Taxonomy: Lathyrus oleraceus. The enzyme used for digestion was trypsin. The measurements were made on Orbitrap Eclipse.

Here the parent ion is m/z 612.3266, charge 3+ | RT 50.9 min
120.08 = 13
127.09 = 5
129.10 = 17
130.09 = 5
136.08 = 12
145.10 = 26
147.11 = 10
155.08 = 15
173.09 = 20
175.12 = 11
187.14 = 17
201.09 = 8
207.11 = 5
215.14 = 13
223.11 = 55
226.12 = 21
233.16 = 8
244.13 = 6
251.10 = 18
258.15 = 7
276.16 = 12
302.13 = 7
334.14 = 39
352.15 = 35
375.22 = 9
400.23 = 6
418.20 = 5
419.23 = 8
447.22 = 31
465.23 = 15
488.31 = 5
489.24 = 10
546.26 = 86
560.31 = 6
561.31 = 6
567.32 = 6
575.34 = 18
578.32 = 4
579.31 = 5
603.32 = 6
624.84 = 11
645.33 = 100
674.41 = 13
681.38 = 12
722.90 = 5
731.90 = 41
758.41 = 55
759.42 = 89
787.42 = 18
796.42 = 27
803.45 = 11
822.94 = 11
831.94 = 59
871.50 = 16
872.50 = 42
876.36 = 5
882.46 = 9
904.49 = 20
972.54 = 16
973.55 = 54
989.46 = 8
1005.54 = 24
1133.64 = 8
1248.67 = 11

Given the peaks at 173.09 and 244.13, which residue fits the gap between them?
A residue mass of 71.04, that of alanine (A), matches the observed gap of 71.04.

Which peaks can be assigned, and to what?
| m/z | ion |
|---|---|
| 147.11 | y1 |
| 276.16 | y2 |
| 375.22 | y3 |
| 488.31 | y4 |
| 575.34 | y5 |
| 674.41 | y6 |
| 803.45 | y7 |
| 904.49 | y8 |
| 1005.54 | y9 |
| 1133.64 | y10 |
| 567.32 | y10^2+ |
| 1248.67 | y11 |
| 624.84 | y11^2+ |
| 681.38 | y12^2+ |
| 731.90 | y13^2+ |
| 796.42 | y14^2+ |
| 831.94 | y15^2+ |
| 882.46 | y16^2+ |
| 173.09 | b2 |
| 244.13 | b3 |
| 129.10 | y1-H2O |
| 130.09 | y1-NH3 |
| 258.15 | y2-H2O |
| 722.90 | y13-H2O^2+ |
| 787.42 | y14-H2O^2+ |
| 822.94 | y15-H2O^2+ |
| 155.08 | b2-H2O |
| 226.12 | b3-H2O |
| 145.10 | a2 |
| 302.13 | internal TAE |

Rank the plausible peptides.
ATAETLDKTTEVSLVEK - 99%

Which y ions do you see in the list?
y1, y2, y3, y4, y5, y6, y7, y8, y9, y10, y11, y12, y13, y14, y15 and y16.

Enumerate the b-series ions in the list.
b2 and b3.

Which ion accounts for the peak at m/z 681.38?
m/z 681.38 is due to y12^2+, that is, the last 12 residues (LDKTTEVSLVEK), charge 2+.

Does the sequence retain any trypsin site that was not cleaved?
1, after K8.